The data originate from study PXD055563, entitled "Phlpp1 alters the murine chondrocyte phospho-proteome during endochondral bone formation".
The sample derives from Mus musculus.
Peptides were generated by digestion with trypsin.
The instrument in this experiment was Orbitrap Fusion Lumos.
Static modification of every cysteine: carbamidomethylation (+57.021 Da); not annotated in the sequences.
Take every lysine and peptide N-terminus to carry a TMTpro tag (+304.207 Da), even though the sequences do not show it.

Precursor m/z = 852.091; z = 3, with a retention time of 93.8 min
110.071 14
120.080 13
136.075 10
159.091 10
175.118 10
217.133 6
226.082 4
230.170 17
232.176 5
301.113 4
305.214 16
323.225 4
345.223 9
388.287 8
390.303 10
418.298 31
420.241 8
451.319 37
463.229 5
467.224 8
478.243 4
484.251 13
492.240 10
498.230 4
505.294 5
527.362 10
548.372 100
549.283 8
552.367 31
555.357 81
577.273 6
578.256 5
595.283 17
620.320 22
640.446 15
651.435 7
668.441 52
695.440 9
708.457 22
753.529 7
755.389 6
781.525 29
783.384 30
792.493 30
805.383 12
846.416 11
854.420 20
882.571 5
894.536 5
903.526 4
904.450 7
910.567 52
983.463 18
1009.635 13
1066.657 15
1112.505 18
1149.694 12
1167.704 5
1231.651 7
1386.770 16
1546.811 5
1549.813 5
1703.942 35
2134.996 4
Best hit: DEAYAEEFGNETWGVTK - near certain
PTMs: only the fixed ones | Share of listed intensity explained: 29% | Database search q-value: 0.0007 | Measured neutral mass: 2553.251 Da | Order taken from the database: F8-T12
Peak assignments: 120.080 is Imm-F; 136.075 is Imm-Y; 159.091 is Imm-W; 301.113 is GNE internal; 305.214 is tag ion; 420.241 is b1; 451.319 is y1; 549.283 is b2; 552.367 is y2; 620.320 is b3; 651.435 is y3; 708.457 is y4; 755.389 is a4; 783.384 is b4; 846.416 is p-NH3^3; 854.420 is b5; 894.536 is y5; 983.463 is b6; 1112.505 is b7